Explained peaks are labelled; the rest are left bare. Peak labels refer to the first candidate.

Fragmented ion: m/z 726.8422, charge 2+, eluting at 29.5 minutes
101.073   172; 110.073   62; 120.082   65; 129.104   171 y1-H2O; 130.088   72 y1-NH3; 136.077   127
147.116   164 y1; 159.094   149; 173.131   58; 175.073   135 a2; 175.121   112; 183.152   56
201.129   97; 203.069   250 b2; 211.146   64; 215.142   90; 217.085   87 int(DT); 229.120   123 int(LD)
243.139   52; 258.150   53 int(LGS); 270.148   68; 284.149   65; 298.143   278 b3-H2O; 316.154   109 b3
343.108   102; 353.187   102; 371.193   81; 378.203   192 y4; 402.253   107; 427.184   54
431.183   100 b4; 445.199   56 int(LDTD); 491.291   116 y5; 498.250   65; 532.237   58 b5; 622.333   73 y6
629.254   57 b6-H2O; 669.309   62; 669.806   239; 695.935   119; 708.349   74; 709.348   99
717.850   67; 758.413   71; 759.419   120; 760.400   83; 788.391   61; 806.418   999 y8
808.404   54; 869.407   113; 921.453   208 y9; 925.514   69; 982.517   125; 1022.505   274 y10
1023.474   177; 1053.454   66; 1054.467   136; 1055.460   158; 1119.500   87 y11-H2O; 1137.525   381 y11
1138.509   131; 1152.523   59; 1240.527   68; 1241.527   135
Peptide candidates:
#1 DSLDTDPSMLGSSK 0.99
Chemical formula: C58H97N15O26S | Calculated mass: 1451.6450 Da | Error: +17.1 ppm | Matched intensity: 50% | Bonds covered: 9 of 13 | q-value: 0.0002 | Source protein: Ras-related protein Rab-3B (RAB3B, P20337) | Position in protein: 189-202 | Species: Homo sapiens | Precursor neutral mass: 1451.670 Da | Peptide ends: one end was not made by the enzyme

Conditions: The sample under study is from Homo sapiens. Cleavage enzyme: trypsin. The instrument in this experiment was Q Exactive; ions were fragmented by HCD.